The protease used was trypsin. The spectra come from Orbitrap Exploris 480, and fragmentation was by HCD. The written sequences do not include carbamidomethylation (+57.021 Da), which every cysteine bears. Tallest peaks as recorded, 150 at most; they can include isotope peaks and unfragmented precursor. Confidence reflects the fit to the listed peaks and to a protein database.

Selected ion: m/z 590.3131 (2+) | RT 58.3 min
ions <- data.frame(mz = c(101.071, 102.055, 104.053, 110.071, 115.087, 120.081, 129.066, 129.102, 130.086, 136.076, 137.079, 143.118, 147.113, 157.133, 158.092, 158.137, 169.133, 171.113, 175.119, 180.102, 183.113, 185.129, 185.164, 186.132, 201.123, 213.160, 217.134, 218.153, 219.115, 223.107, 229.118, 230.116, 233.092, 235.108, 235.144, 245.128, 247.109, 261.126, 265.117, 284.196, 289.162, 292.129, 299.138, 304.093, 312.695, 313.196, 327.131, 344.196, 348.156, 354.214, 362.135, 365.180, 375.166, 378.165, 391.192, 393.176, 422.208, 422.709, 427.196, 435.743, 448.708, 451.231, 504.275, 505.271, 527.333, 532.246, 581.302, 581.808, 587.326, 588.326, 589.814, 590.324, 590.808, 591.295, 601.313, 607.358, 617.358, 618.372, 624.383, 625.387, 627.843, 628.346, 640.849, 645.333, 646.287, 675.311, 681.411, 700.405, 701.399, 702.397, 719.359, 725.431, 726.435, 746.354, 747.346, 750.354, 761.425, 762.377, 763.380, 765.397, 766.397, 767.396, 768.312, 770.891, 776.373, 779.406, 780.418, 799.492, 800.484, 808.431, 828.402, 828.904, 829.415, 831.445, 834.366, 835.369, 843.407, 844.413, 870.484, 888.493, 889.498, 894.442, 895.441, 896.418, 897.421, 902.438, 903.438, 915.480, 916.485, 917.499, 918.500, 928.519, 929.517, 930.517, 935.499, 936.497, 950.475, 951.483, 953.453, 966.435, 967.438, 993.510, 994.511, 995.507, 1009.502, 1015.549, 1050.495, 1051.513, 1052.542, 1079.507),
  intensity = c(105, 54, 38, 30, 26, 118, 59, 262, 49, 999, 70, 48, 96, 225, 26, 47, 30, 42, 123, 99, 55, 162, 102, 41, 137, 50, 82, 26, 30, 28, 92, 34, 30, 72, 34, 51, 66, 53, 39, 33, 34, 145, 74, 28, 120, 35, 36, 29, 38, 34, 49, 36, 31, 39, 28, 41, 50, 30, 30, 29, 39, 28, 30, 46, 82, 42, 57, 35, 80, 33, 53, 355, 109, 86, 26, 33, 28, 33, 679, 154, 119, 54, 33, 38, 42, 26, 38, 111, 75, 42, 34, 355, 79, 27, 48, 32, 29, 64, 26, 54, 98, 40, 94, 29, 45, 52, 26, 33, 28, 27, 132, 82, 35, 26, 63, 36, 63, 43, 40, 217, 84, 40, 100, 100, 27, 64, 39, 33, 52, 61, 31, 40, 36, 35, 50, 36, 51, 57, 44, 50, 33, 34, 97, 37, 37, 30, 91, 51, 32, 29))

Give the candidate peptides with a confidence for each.
1) GAYYTPPAIAR (confident, 99%)

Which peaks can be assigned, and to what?
  101.071 a2+
  129.066 b2+
  136.076 Imm-Y
  137.079 Imm-Y iso1
  158.092 y1-NH3+
  175.119 y1+
  292.129 b3+
  312.695 y6++
  313.196 y6++ iso1
  354.214 y7-H2O++
  435.743 y8-H2O++
  527.333 y5+
  581.302 parent-H2O++
  581.808 parent-H2O++ iso1
  607.358 y6-NH3+
  624.383 y6+
  625.387 y6+ iso1
  725.431 y7+
  726.435 y7+ iso1
  870.484 y8-H2O+
  888.493 y8+
  889.498 y8+ iso1